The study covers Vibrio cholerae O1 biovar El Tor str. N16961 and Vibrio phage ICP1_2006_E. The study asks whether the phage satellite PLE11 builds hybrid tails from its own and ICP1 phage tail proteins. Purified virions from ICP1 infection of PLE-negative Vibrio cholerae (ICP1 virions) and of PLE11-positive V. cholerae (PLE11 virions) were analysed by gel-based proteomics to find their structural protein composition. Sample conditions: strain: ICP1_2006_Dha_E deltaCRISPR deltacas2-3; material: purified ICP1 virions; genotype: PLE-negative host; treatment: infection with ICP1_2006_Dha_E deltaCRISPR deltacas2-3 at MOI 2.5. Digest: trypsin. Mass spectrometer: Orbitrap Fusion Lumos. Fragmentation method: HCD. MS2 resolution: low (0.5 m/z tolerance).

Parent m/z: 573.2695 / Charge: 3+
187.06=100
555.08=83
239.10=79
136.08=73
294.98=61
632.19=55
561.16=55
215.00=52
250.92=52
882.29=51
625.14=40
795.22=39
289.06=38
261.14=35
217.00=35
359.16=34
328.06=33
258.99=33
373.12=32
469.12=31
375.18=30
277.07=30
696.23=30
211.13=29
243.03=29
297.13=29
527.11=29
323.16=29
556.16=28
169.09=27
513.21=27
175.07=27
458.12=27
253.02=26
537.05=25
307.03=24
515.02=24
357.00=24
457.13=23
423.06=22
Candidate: DVIESEVSYACM[Oxidation]VTR
Confidence: 99%
Mods: oxidation on M12; Chemical formula: C71H116N18O27S2; Calculated mass: 1716.7699 Da; Matched intensity: 28%; Backbone bonds with an ion: 7 of 14; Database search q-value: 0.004; Protein: Putative major head protein (ORF122, F1D1E5); Measured neutral mass: 1716.787 Da
Ion assignments:
136.08: Imm-Y
175.07: y1
187.06: a2
215.00: b2
328.06: b3
375.18: y3
457.13: b4
527.11: b5-NH3
625.14: y5
696.23: y6